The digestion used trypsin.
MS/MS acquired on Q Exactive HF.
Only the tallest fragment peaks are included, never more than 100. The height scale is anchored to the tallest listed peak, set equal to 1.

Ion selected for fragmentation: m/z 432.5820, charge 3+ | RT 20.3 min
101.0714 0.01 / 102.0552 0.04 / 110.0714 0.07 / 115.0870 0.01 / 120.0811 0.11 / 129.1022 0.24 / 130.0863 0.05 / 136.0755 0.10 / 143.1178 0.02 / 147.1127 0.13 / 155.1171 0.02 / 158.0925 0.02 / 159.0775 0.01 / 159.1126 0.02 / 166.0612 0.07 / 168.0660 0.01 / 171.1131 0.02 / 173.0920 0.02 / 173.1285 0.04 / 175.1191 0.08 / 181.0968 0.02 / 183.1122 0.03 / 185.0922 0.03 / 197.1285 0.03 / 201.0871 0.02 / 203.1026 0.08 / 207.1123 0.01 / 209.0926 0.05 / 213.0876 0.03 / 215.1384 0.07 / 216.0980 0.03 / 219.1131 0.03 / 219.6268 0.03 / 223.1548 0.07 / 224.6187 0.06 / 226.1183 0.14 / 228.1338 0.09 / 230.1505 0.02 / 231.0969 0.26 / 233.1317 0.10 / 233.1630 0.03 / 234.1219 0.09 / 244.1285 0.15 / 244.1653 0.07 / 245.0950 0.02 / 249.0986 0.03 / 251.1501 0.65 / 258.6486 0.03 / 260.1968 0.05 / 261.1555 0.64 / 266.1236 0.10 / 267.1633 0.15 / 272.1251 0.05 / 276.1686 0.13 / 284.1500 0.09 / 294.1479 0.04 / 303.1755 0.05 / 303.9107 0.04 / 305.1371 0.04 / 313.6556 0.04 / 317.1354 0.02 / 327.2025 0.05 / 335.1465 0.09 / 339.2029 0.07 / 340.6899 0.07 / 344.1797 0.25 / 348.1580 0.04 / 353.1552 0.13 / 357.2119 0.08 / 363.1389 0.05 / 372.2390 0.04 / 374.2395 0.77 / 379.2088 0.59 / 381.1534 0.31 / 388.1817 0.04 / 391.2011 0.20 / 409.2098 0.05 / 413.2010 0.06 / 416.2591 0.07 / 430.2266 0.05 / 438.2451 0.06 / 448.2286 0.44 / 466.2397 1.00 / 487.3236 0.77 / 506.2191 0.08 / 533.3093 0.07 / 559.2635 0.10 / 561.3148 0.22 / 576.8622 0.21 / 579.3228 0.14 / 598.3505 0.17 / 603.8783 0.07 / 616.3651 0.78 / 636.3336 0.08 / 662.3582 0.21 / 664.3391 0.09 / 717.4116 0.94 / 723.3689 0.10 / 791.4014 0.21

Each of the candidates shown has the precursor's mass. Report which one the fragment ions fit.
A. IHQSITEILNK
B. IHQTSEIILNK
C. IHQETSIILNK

Final answer: A, IHQSITEILNK.

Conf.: 99%
Fragment ions: 101.0714 (immonium Q), 102.0552 (immonium E), 110.0714 (immonium H), 129.1022 (y1-H2O), 130.0863 (y1-NH3), 147.1127 (y1), 197.1285 (internal IT-H2O), 203.1026 (internal TE-CO), 213.0876 (internal TE-H2O), 215.1384 (internal IT), 216.0980 (internal QS), 223.1548 (a2), 224.6187 (b4-H2O++), 228.1338 (internal LN), 231.0969 (internal TE), 244.1285 (y2-NH3), 244.1653 (y4++), 251.1501 (b2), 261.1555 (y2), 266.1236 (internal HQ), 335.1465 (internal HQS-H2O), 340.6899 (b6++), 344.1797 (internal ITE), 353.1552 (internal HQS), 357.2119 (y3-NH3), 374.2395 (y3), 379.2088 (b3), 430.2266 (internal QSIT), 438.2451 (a4), 448.2286 (b4-H2O), 466.2397 (b4), 487.3236 (y4), 561.3148 (b5-H2O), 579.3228 (b5), 598.3505 (y5-H2O), 616.3651 (y5), 662.3582 (b6-H2O), 717.4116 (y6), 791.4014 (b7-H2O)